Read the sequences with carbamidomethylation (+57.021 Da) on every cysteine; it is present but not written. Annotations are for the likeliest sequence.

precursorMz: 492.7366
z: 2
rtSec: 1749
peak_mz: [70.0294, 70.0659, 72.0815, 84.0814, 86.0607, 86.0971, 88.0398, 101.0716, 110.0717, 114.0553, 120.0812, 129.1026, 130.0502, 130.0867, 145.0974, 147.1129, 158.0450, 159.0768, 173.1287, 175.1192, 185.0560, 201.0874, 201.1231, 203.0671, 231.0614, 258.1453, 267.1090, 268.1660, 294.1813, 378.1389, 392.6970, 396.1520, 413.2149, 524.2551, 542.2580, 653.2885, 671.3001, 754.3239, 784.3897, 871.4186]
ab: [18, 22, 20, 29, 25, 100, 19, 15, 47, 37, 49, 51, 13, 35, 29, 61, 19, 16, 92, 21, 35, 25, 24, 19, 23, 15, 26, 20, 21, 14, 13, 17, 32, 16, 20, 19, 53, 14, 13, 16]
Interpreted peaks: 147.1129 is y1+, 413.2149 is y3+, 542.2580 is y4+, 671.3001 is y5+, 784.3897 is y6+, 392.6970 is y6++, 871.4186 is y7+, 114.0553 is b1+, 201.0874 is b2+, 129.1026 is y1-H2O+, 130.0867 is y1-NH3+, 258.1453 is y2-H2O+, 653.2885 is y5-H2O+, 86.0607 is a1+, 173.1287 is internal SL-CO, 201.1231 is internal SL, 267.1090 is internal EH, 378.1389 is internal EEH-H2O, 396.1520 is internal EEH, 84.0814 is immonium K-NH3, 86.0971 is immonium L/I, 110.0717 is immonium H
Interpretation: [Acetyl]-ASLEEHEK
Confidence in the match: 99%
Modified residues: acetylation on the N-terminus; Formula: C41H65N11O17; Monoisotopic mass: 983.4560 Da; Cleavages seen: 6 of 7; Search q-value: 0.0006; Source protein: 26S proteasome non-ATPase regulatory subunit 5 (CELE_F35G12.12, Q20058); Location: 2-9; Neutral mass: 983.459 Da; Stretches of unproven order: H6-E7

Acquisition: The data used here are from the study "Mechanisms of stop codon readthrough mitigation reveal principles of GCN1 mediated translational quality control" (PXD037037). Species listed for the study: Caenorhabditis elegans and Homo sapiens. Protease for the digest: trypsin. Mass spectrometer: Q Exactive HF. Fragmentation method: HCD.